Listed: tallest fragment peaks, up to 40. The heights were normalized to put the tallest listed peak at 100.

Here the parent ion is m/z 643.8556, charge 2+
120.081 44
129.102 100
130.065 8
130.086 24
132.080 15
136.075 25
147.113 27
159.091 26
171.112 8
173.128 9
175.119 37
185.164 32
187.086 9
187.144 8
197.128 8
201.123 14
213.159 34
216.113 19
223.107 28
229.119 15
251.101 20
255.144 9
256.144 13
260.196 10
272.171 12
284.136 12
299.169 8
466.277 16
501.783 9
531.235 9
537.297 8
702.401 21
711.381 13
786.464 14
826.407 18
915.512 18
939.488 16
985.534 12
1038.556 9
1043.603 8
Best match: GWKEALENVIK
Assignment confidence: very strong, 99%
Molecular formula: C59H95N15O17
Monoisotopic mass: 1285.7030 Da
Precursor error: -5.0 ppm
Share of listed intensity explained: 33%
Cleavages seen: 5 of 10
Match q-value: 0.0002
Organism: Mus musculus
Neutral mass: 1285.697 Da
Order not shown by the fragments: G1-W2, A5-V9
Peak identities: 129.102 (y1-H2O), 147.113 (y1), 159.091 (imm(W)), 130.086 (y1-NH3), 216.113 (a2), 915.512 (y8), 786.464 (y7), 260.196 (y2), 1043.603 (y9)
Looks chimeric with: SYVIDYYLPR/2 at m/z 644.83, with 175.119 (y1), 251.101 (b2), 272.171 (y2), 711.381 (y5), 826.407 (y6), 939.488 (y7), 1038.556 (y8)

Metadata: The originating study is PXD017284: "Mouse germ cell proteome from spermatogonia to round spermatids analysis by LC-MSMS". organism=Mus musculus. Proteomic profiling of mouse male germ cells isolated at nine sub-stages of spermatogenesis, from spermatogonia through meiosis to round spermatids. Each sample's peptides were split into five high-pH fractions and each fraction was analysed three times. Recorded for this sample: material: male germ cells; fraction: fraction 4. For digestion, trypsin was used. The instrument was Q Exactive HF, and the fragmentation method was HCD.